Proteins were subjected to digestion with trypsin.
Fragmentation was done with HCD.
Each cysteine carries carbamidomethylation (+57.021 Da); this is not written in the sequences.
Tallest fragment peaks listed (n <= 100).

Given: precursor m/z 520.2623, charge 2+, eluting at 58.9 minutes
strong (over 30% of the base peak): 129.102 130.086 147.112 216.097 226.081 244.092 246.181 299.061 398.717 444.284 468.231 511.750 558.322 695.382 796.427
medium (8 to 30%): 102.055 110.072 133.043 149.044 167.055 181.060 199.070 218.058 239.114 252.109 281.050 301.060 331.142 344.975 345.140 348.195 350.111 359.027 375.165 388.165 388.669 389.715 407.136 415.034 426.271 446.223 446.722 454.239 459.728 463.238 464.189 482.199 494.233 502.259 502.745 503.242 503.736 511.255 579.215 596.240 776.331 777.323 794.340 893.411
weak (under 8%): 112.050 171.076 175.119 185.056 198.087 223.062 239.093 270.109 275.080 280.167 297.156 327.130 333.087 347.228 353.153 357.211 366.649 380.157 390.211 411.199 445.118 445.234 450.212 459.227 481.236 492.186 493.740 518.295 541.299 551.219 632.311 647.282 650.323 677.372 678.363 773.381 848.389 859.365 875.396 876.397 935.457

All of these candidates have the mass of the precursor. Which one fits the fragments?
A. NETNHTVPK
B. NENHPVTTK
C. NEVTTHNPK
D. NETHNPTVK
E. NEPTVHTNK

D (NETHNPTVK).

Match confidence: confident
Peak labels: imm. E 102.055 | imm. H 110.072 | y_1-H2O 129.102 | y_1-NH3 130.086 | y_1 147.112 | a_2 216.097 | b_2-H2O 226.081 | TH internal 239.114 | b_2 244.092 | y_2 246.181 | HN internal 252.109 | b_3-H2O 327.130 | b_3 345.140 | y_3 347.228 | y_6 2+ 348.195 | THN internal 353.153 | b_7-H2O 2+ 388.669 | y_7-H2O 2+ 389.715 | y_7 2+ 398.717 | y_4-H2O 426.271 | y_4 444.284 | THNP internal 450.212 | y_8-H2O 2+ 454.239 | y_8 2+ 463.238 | b_4-H2O 464.189 | b_4 482.199 | precursor-H2O 2+ 511.255 | precursor-NH3 2+ 511.750 | y_5-NH3 541.299 | y_5 558.322 | b_5-NH3 579.215 | b_5 596.240 | y_6-H2O 677.372 | y_6 695.382 | b_7-H2O 776.331 | b_7 794.340 | y_7 796.427 | b_8-H2O 875.396 | b_8 893.411